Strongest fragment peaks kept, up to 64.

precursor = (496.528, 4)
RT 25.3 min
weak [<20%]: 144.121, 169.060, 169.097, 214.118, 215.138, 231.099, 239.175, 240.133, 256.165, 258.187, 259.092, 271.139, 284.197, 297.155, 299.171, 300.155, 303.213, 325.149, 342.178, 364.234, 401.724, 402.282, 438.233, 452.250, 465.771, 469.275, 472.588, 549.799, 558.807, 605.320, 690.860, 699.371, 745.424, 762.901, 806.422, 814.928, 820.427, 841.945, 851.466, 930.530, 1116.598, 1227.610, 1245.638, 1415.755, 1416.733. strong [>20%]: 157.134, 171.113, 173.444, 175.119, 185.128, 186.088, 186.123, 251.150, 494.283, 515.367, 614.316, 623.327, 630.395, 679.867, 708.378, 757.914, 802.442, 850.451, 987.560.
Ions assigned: {"y1": 175.119, "y2": 303.213, "y3": 402.282, "y4": 515.367, "y4^2": 258.187, "y5": 630.395, "y6": 745.424, "y7": 802.442, "y7^2": 401.724, "y8": 930.530, "y8^2": 465.771, "y9": 987.560, "y9^2": 494.283, "y10": 1116.598, "y10^2": 558.807, "y11": 1245.638, "y11^2": 623.327, "y12^2": 679.867, "y13": 1415.755, "y13^2": 708.378, "y13^3": 472.588, "y14^2": 757.914, "y15^2": 814.928, "y16^2": 850.451, "b2": 171.113, "b3": 284.197, "b5": 469.275, "y10-H2O^2": 549.799, "y11-H2O^2": 614.316, "y13-H2O^2": 699.371, "y15-NH3^2": 806.422, "y16-NH3^2": 841.945, "b5-NH3": 452.250, "int(AL-CO)": 157.134, "int(AL)": 185.128, "int(AN)": 186.088, "int(GK)": 186.123, "int(NV)": 214.118, "int(EE-CO)": 231.099, "int(ALA)": 256.165, "int(EE)": 259.092, "int(NVG)": 271.139, "int(LAN)": 299.171, "int(GLE)": 300.155, "int(ANVG)": 342.178}
Possible identities:
  VALANVGLEEGKGN(deam)DLVKR (prob. 99%)
Modified residues: deamidation on N14 | Elemental formula: C85H147N25O29 | Monoisotopic mass: 1982.0797 Da | Matched intensity: 85% | Bond coverage: 17 of 18 | From protein: Phosphate acyltransferase (plsX, Q18B41) | Position in protein: 175-193 | Species: Clostridioides difficile | Order taken from the database: V1-A2

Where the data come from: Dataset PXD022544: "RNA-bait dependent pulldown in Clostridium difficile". Organism(s): Clostridioides difficile 630. Sample conditions: strain: 630; material: cell lysate; extract: RNA-bait pull-down eluate (streptavidin beads). Digestion of the proteins employed trypsin. For these measurements the instrument was Orbitrap Fusion and fragmentation was done by HCD.